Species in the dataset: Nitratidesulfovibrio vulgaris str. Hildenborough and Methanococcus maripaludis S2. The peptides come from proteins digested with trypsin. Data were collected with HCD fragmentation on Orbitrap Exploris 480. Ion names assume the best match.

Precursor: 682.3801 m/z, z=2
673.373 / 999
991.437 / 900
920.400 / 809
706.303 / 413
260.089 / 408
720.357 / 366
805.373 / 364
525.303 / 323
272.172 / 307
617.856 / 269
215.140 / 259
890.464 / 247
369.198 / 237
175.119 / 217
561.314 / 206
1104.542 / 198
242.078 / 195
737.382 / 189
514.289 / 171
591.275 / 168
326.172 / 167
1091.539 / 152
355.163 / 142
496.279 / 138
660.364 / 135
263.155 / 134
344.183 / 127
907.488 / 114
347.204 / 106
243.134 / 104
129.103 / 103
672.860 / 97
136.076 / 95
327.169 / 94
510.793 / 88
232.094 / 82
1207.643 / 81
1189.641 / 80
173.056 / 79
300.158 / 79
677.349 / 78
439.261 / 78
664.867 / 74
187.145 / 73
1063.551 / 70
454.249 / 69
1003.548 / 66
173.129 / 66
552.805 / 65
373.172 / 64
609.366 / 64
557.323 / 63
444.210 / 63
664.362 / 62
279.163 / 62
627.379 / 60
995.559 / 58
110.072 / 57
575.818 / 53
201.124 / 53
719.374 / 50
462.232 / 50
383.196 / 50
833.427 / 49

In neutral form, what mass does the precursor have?
From (m/z − 1.00728) × 2 we get 1362.746 Da.

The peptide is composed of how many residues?
The peptide is 12 residues long.

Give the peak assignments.
175.12 → y1 +R
369.20 → y3 +HG
525.30 → y4 +R
737.38 → y6 +PD
907.49 → y8 +GI
454.25 → y8^2+
510.79 → y9^2+ +I
561.31 → y10^2+ +T
617.86 → y11^2+ +I
243.13 → b2 +EI
344.18 → b3 +T
514.29 → b5 +IG
627.38 → b6 +I
995.56 → b9 +PDR
1189.64 → b11 +HG
719.37 → y6-H2O
720.36 → y6-NH3
890.46 → y8-NH3
1003.55 → y9-NH3
552.81 → y10-NH3^2+
326.17 → b3-H2O
439.26 → b4-H2O
496.28 → b5-H2O
609.37 → b6-H2O
215.14 → a2
673.37 → parent-H2O^2+
383.20 → int GIPD
110.07 → imm(H)

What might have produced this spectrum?
EITIGIPDRHGR 0.99
Probably mixed in: DGSLADVDEDTAR (2+, m/z 682.31): b2 173.06, b3 260.09, y3 347.20, b4 373.17, b5 444.21, y4 462.23, y5 591.28, y6 706.30, y7 805.37, y8 920.40, y9 991.44